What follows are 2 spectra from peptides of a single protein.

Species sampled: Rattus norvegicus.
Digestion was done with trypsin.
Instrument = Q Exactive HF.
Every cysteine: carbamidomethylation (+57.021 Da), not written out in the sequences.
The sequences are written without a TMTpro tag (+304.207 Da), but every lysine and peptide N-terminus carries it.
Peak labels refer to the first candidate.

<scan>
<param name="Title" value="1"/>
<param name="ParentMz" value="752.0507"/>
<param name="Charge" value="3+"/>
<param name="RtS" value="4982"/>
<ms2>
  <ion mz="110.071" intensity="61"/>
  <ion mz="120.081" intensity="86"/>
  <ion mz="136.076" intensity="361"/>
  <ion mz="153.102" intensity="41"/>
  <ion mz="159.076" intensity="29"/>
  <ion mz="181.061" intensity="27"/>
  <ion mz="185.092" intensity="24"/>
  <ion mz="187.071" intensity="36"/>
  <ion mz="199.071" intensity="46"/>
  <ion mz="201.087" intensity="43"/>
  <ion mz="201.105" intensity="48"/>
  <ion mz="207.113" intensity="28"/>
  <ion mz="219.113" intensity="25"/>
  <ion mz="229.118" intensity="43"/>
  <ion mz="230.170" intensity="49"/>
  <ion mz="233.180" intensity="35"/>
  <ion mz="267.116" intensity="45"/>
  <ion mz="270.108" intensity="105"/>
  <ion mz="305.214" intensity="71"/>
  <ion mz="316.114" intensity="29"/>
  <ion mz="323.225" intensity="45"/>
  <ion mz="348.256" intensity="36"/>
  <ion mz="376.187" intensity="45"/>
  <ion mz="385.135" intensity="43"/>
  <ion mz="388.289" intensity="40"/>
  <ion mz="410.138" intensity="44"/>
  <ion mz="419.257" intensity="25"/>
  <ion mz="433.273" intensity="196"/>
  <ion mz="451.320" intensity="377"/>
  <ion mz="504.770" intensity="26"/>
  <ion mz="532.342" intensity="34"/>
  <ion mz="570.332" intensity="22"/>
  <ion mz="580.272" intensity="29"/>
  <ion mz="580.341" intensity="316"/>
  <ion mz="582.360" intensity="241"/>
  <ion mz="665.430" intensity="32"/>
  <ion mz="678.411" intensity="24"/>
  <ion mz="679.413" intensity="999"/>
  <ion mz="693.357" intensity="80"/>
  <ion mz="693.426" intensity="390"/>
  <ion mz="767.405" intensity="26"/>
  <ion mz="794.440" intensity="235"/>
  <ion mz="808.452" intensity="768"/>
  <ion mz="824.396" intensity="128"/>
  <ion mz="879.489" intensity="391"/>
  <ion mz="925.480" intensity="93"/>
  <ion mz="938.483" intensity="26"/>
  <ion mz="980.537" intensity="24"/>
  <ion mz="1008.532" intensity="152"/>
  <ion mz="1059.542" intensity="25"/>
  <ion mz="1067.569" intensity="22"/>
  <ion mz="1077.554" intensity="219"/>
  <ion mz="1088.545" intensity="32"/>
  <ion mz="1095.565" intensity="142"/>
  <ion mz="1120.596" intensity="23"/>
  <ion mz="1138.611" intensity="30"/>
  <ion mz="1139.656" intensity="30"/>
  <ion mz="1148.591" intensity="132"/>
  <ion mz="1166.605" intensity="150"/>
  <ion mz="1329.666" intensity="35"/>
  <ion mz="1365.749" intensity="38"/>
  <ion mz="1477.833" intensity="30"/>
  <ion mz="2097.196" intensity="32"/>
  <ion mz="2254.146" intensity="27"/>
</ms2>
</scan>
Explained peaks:
y3	679.413
b4	808.452
b5	879.489
b3	693.426
y1	451.320
imm(Y)	136.076
b2	580.341
y2	582.360
y4	794.440
b7-18	1077.554
b1	433.273
b6	1008.532
b8	1166.605
b7	1095.565
b8-18	1148.591
y5	925.480
imm(F)	120.081
cleaved tag	305.214
int FLN(deam)	376.187
int YMD	410.138
int LN(deam)	229.118
int AE	201.087
int N(deam)A	187.071
b9	1329.666
y6	1088.545
a3	665.430
a8	1138.611
int N(deam)AE	316.114
int SA	159.076
precursor	2254.146
a6	980.537
a7	1067.569
Proposed sequence: QFLN(deam)AESAYMDPMK
Reliability: secure
Not ruled out: none

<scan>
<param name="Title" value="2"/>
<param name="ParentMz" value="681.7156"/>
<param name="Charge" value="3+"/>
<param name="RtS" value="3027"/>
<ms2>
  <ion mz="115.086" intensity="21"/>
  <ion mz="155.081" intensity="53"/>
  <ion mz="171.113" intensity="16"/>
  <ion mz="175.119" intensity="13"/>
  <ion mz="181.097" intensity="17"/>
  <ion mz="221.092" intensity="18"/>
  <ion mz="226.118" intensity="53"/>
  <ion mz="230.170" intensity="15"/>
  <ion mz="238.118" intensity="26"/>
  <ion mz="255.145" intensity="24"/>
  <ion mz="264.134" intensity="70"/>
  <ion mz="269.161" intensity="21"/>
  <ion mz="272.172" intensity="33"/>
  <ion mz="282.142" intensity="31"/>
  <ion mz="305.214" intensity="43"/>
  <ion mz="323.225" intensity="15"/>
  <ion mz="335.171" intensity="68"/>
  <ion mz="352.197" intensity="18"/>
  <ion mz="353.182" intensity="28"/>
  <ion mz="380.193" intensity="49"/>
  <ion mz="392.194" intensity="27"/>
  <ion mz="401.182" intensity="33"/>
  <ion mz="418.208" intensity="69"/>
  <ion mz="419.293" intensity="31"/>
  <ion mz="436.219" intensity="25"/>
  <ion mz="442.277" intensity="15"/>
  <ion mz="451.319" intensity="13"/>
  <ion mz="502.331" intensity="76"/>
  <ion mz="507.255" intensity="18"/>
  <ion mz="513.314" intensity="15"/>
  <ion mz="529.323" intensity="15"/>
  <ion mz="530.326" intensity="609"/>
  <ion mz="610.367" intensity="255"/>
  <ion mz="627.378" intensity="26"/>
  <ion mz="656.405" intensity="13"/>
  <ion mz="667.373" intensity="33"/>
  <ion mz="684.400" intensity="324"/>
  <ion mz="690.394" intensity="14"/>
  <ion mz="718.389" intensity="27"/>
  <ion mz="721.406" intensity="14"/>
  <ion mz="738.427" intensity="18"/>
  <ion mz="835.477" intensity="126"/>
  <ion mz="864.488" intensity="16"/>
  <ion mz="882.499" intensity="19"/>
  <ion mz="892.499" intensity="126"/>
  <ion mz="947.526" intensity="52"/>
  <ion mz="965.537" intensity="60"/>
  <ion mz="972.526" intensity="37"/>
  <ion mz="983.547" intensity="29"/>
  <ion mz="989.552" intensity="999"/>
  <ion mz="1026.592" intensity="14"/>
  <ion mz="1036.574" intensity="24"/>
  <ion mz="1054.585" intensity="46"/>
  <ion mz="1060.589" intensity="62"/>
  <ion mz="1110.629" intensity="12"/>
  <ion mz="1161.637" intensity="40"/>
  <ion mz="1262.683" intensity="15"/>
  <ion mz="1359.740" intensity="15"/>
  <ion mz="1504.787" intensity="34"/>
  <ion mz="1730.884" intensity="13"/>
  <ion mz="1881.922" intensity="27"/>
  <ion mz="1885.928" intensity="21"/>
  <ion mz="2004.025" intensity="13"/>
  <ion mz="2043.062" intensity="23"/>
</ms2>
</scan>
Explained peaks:
y10	989.552
b2	530.326
b4	684.400
y6	610.367
y9	892.499
y8	835.477
a2	502.331
y11	1060.589
b7-18	965.537
int QP	226.118
int PG	155.081
int QPGP	380.193
b8	1054.585
cleaved tag	305.214
y12	1161.637
y10-17	972.526
b4-17	667.373
y2	272.172
b7	983.547
int PGPT	353.182
b3	627.378
y2-17	255.145
b8-18	1036.574
b6	882.499
y7	738.427
b6-18	864.488
int GL	171.113
y5	513.314
y14	1359.740
y13	1262.683
y4	442.277
a8	1026.592
y1	175.119
a4	656.405
Proposed sequence: PQPGPTTAPGPQPAGLPR
Reliability: secure
Not ruled out: none

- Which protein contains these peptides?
  Protein bassoon (Bsn, O88778).